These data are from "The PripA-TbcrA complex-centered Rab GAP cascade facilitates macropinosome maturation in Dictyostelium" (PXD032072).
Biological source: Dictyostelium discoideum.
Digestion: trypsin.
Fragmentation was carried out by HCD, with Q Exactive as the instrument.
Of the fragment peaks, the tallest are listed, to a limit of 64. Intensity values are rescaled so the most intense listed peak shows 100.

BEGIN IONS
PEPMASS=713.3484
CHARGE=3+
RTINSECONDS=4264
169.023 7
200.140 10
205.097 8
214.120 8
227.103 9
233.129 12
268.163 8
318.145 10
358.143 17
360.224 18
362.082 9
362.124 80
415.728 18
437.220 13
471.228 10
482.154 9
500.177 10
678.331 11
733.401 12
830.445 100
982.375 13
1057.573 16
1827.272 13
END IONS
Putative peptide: EGDSEPYGFVNLPEMINVK
Posterior probability: 90%
Molecular formula: C95H144N22O32S
Calculated monoisotopic mass: 2137.0038 Da
Error: +9.2 ppm
Backbone bonds with an ion: 5 of 18
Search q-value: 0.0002
From protein: PH domain-containing protein DDB_G0275795 (DDB_G0275795, Q1ZXL0)
Location: 161-179
Protein's organism: Dictyostelium discoideum
Observed mass: 2137.023 Da
Fragment ions: 205.097 int(GF), 214.120 int(VN), 227.103 int(EP), 318.145 int(PYG), 358.143 int(PEM), 360.224 y3, 415.728 y7^2, 471.228 int(LPEM), 733.401 y6, 830.445 y7, 982.375 b9, 1057.573 y9